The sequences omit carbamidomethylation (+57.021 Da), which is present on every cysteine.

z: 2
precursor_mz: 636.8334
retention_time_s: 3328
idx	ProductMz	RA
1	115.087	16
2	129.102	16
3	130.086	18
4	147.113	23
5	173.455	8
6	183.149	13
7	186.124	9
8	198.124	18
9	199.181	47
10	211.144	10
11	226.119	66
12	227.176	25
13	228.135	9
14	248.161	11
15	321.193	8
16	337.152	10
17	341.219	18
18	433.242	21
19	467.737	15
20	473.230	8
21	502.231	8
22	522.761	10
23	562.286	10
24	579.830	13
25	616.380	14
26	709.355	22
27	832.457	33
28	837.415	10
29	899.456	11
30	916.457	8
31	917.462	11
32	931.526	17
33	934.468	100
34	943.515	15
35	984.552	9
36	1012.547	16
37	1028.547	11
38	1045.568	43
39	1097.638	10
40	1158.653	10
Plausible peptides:
1. IPQPQFEGQTK - near certain
Elemental formula: C57H89N15O18
Calculated mass: 1271.6510 Da
From protein: DNA gyrase subunit B (gyrB, D5RE78)
Residues: 331-341
Taxon: Fusobacterium nucleatum
Neutral mass: 1271.652 Da
Residues the ladder does not order: I1-P2, G8-Q9
Peak identities: y1-H2O+ at 129.102, y1-NH3+ at 130.086, y1+ at 147.113, a2+ at 183.149, b2+ at 211.144, y2+ at 248.161, b3-H2O+ at 321.193, y4+ at 433.242, y8++ at 467.737, int PQFE at 502.231, y9-H2O++ at 522.761, y5+ at 562.286, y6+ at 709.355, y7+ at 837.415, y8-H2O+ at 916.457, y8+ at 934.468

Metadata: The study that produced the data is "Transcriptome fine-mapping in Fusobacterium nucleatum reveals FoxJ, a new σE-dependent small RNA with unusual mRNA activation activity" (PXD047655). The sample analysed here came from Fusobacterium nucleatum subsp. nucleatum ATCC 23726. Recorded for this sample: strain: ATCC 23726; material: cells; genome: NZ_CP028109.1. Peptides were produced with trypsin as the protease. Instrument: Orbitrap Fusion (fragmentation by HCD).